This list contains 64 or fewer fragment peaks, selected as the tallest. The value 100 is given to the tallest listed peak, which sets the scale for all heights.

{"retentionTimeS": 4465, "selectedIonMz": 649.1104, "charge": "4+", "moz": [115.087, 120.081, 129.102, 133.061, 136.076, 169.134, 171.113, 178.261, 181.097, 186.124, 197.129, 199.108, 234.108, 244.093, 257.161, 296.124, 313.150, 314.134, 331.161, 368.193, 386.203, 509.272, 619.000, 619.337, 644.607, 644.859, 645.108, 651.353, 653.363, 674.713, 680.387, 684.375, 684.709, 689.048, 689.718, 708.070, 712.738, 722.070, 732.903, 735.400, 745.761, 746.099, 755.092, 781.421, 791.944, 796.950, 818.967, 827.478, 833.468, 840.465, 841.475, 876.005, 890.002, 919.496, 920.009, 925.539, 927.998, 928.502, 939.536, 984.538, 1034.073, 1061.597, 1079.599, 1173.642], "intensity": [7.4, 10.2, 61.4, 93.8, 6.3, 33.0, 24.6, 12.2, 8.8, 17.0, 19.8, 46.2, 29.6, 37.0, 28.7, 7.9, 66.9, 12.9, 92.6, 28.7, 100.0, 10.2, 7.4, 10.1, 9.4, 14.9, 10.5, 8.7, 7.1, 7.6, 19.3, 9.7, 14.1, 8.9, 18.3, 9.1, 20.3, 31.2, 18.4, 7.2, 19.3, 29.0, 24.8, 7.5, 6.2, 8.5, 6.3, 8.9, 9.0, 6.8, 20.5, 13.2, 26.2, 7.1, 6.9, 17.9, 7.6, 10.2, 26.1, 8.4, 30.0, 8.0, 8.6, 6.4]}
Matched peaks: y1+ (133.061); y2+ (234.108); y3+ (331.161); b3+ (257.161); b4+ (386.203); b7+ (653.363); b8+ (781.421); b13++ (732.903); b14++ (796.950); b16++ (927.998); b16+++ (619.000); b17++ (984.538); b18++ (1034.073); b18+++ (689.718); b19+++ (722.070); b20+++ (755.092); y3-H2O+ (313.150); y3-NH3+ (314.134); y5-H2O+ (509.272); b3-H2O++ (120.081); b4-H2O+ (368.193); prec-H2O++++ (644.607); prec-NH3++++ (644.859); int VP-CO (169.134); int GL (171.113); int PT-H2O (181.097); int GK (186.124); int VP (197.129); int PT (199.108); b16+++ iso1 (619.337); prec-NH3++++ iso1 (645.108); b16++ iso1 (928.502)
Candidate: AGKEPGLQIWRVEKFDLVPVPTN - 0.99
Modified residues: none; Mass error: +2.3 ppm; Intensity explained: 65%; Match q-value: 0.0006; Protein: Gelsolin (GSN, P06396); Residues: 62-84; Species: Homo sapiens; Precursor neutral mass: 2592.412 Da; Order not fixed by the main ion series: A1-K3, P5-L7, I9-E13, F15-D16

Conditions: Derived from Homo sapiens. Sample details: material: brain tumor tissue; clinical group: medulloblastoma; extract: HLA class II immunoprecipitation (Tü39 and L243). Note that the peptides were measured with no protease digestion. Spectra were recorded on Orbitrap Fusion Lumos using HCD fragmentation.